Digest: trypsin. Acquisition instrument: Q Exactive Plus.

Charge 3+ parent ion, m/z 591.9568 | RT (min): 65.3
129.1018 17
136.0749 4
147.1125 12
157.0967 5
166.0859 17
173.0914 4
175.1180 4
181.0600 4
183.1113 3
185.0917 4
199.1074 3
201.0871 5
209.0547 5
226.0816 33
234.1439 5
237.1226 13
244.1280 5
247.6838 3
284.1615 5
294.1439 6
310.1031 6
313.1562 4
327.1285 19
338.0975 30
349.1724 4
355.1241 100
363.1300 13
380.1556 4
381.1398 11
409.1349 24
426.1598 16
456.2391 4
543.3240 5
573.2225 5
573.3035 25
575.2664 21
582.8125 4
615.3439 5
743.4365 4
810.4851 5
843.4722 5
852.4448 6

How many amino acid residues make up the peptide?
Residue count: 17.

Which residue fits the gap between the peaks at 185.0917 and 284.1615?
Measured gap 99.0698 versus residue mass 99.0684: a match to valine (V).

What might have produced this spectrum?
SPVATPTPTM[Oxidation]SLPEDSK - 99%

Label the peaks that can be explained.
129.1018 → y1-H2O
147.1125 → y1
157.0967 → a2
166.0859 → y3-H2O 2+
185.0917 → b2
234.1439 → y2
284.1615 → b3
349.1724 → y3
575.2664 → y5
852.4448 → b9

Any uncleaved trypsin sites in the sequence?
It has none.

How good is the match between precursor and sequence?
Theoretical m/z = 591.9574, thus error = -0.9 ppm.

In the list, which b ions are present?
b2, b3 and b9.

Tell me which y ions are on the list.
y1, y2, y3 and y5.